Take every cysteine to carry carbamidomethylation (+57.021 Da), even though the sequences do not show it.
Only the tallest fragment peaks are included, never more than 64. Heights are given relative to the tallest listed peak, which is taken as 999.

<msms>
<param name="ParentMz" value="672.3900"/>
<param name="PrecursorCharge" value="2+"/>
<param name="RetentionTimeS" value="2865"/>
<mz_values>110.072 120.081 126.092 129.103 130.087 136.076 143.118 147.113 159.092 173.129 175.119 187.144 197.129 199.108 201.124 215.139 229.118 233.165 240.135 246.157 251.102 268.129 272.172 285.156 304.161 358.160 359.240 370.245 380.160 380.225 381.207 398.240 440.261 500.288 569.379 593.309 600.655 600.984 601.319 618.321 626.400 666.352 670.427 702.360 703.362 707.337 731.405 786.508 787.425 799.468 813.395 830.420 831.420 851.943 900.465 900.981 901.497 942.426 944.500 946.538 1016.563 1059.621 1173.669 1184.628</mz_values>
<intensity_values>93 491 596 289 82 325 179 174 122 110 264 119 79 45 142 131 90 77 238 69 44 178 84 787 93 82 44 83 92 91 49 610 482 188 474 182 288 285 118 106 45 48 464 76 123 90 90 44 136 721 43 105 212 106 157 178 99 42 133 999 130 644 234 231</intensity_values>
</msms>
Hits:
1. (ac)-KNLFETPILAR 95%
2. K(ac)NLFETPILAR 5%
Chemical formula: C62H102N16O17
Error: +3.4 ppm
Matched intensity: 48%
Bonds covered: 9 of 10
Protein match: Lactadherin (MFGE8, Q08431)
Protein's organism: Homo sapiens
Measured neutral mass: 1342.765 Da
Residues the ladder does not order: P7-I8
Peaks accounted for, taking the likeliest candidate:
| m/z | ion |
|---|---|
| 120.081 | immonium F |
| 143.118 | a1 |
| 175.119 | y1 |
| 199.108 | internal TP |
| 246.157 | y2 |
| 268.129 | b2-NH3 |
| 285.156 | b2 |
| 359.240 | y3 |
| 370.245 | a3 |
| 398.240 | b3 |
| 569.379 | y5 |
| 670.427 | y6 |
| 799.468 | y7 |
| 946.538 | y8 |
| 1059.621 | y9 |
| 1173.669 | y10 |

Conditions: The specimen is from Homo sapiens. Digested with trypsin. Fragmentation was done with HCD.